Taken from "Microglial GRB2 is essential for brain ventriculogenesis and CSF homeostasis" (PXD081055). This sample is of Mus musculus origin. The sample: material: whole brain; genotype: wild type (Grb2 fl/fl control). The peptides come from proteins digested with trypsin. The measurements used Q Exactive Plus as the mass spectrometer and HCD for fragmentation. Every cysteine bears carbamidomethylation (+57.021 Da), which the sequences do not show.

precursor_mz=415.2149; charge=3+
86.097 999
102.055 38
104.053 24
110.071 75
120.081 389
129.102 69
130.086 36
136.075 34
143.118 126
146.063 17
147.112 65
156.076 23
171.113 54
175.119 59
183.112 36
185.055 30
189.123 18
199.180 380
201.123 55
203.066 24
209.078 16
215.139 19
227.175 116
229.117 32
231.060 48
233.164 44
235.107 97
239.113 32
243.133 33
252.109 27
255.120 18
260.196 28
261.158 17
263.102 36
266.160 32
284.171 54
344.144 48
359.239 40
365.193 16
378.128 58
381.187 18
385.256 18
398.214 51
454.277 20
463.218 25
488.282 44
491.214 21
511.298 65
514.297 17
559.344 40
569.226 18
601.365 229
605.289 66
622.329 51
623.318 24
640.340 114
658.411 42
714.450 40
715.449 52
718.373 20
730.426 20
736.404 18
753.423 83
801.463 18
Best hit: LDDFLELNHK, 99%
PTMs: none
Chemical formula: C56H86N14O18
Theoretical neutral mass: 1242.6245 Da
Error: -1.3 ppm
Intensity explained: 62%
Backbone bonds with an ion: 8 of 9
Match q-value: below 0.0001
Measured neutral mass: 1242.623 Da
Peaks accounted for: 86.097 = immonium L/I, 102.055 = immonium E, 110.071 = immonium H, 120.081 = immonium F, 129.102 = y1-H2O, 130.086 = y1-NH3, 147.112 = y1, 201.123 = a2, 203.066 = internal-DD-CO, 215.139 = internal-LE-CO, 229.117 = b2, 231.060 = internal-DD, 233.164 = internal-FL-CO, 235.107 = internal-DF-CO, 243.133 = internal-LE, 252.109 = internal-NH, 261.158 = internal-FL, 263.102 = internal-DF, 266.160 = y2-H2O, 284.171 = y2, 344.144 = b3, 365.193 = internal-LNH, 378.128 = internal-DDF, 381.187 = y3-NH3, 398.214 = y3, 463.218 = a4, 491.214 = b4, 511.298 = y4, 622.329 = y5-H2O, 623.318 = y5-NH3, 640.340 = y5, 736.404 = y6-NH3, 753.423 = y6